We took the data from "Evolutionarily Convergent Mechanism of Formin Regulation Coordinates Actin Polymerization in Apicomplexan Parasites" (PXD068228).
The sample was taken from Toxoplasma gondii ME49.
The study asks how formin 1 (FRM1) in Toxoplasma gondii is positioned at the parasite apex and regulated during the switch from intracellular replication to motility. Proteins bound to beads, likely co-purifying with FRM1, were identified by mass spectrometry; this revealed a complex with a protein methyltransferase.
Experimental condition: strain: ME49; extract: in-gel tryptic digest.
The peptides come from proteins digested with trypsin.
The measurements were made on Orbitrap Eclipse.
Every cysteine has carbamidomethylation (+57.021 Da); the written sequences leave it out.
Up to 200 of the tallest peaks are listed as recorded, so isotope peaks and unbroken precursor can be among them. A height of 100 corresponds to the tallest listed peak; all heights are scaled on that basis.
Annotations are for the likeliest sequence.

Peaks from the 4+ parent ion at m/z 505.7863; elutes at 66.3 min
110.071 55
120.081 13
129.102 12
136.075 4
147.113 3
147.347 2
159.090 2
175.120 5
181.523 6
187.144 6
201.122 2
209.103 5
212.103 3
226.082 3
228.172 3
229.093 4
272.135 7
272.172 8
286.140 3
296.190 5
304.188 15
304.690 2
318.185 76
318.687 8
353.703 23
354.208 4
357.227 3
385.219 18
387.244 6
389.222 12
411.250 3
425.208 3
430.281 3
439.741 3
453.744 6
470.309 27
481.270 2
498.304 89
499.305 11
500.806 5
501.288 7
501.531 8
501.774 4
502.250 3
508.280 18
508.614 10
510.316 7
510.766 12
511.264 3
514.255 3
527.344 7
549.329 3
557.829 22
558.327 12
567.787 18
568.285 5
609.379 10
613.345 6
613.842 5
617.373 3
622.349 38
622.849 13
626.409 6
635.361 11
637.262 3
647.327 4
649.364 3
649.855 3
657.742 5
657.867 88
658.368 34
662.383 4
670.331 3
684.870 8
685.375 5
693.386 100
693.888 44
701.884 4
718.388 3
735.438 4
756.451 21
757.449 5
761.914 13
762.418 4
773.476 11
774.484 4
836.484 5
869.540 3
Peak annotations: 693.386 [y12++], 498.304 [b4+], 657.867 [y11++], 318.185 [b5++], 110.071 [Imm-H], 693.888 [y12++ 13C], 622.349 [y10++], 658.368 [y11++ 13C], 470.309 [a4+], 353.703 [b6++], 557.829 [y9++], 756.451 [y6-NH3+], 385.219 [b3+], 567.787 [b10++], 508.280 [y13+++], 120.081 [Imm-F], 761.914 [y13++], 622.849 [y10++ 13C], 510.766 [b9++], 558.327 [y9++ 13C], 389.222 [b7++], 635.361 [b5+], 773.476 [y6+], 499.305 [b4+ 13C], 508.614 [y13+++ 13C], 609.379 [y5-NH3+], 318.687 [b5++ 13C], 684.870 [y12-NH3++], 501.531 [parent-NH3++++], 272.172 [y2+], 527.344 [y4+], 510.316 [y4-NH3+], 272.135 [b2+], 501.288 [parent-H2O++++], 626.409 [y5+], 387.244 [y6++], 613.345 [y10-H2O++], 453.744 [b8++], 500.806 [y8++], 613.842 [y10-H2O++ 13C], 296.190 [y7+++], 175.120 [y1+], 568.285 [b10++ 13C], 209.103 [int. HA], 685.375 [y12-NH3++ 13C], 757.449 [y6-NH3+ 13C], 762.418 [y13++ 13C], 354.208 [b6++ 13C], 229.093 [int. NN], 774.484 [y6+ 13C], 357.227 [a3+], 511.264 [b9++ 13C], 869.540 [y7-NH3+], 411.250 [y3-NH3+], 502.250 [b9-NH3++]
Call: RDLIHAAENNIFVVRPR - 0.99
Mods: none
Formula: C89H146N30O24
Monoisotopic mass: 2019.1126 Da
Mass error: +1.7 ppm
Explained intensity: 88%
Backbone bonds with an ion: 14 of 16
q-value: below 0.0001
Protein match: Transmembrane protein (TGME49_253370, S8GTD8)
Residues: 269-285
Species: Toxoplasma gondii
Neutral mass: 2019.116 Da